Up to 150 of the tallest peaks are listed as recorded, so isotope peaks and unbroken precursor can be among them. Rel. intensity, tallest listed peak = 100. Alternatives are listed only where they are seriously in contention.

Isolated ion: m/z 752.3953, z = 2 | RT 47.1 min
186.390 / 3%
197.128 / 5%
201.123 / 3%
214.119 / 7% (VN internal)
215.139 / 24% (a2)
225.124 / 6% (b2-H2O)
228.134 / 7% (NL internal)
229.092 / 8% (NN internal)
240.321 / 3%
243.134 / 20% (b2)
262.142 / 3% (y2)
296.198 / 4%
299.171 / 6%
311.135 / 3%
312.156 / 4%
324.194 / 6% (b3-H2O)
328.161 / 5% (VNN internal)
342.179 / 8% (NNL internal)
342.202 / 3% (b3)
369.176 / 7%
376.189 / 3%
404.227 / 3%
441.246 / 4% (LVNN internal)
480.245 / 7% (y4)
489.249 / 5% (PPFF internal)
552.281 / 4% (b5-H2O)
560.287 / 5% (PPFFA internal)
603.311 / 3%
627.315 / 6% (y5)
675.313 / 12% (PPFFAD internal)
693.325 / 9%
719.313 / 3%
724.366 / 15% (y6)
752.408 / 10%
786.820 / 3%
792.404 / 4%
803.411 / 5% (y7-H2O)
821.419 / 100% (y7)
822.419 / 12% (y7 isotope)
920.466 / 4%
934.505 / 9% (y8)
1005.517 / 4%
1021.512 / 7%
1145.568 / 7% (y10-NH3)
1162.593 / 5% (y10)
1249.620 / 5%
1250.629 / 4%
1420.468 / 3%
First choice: ELVNNLPPFFADK, probability 0.99
Mods: none
Monoisotopic mass: 1502.7769 Da
Precursor error: -0.6 ppm
Share of listed intensity explained: 74%
From protein: Protochlorophyllide oxidoreductase (CT1483, Q8KCD9)
Species: Chlorobaculum tepidum
Observed mass: 1502.776 Da
Residues whose order the peaks leave open: E1-L2, F10-A11, D12-K13

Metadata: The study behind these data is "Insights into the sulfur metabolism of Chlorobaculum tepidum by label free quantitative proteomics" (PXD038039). The biological material was derived from Chlorobaculum tepidum TLS. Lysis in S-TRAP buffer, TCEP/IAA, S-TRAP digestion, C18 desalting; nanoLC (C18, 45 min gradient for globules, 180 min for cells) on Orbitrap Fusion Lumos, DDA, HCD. The sample: material: extracellular sulfur globules; time: 20 hours post incubation. Digested with trypsin. Ions fragmented via HCD.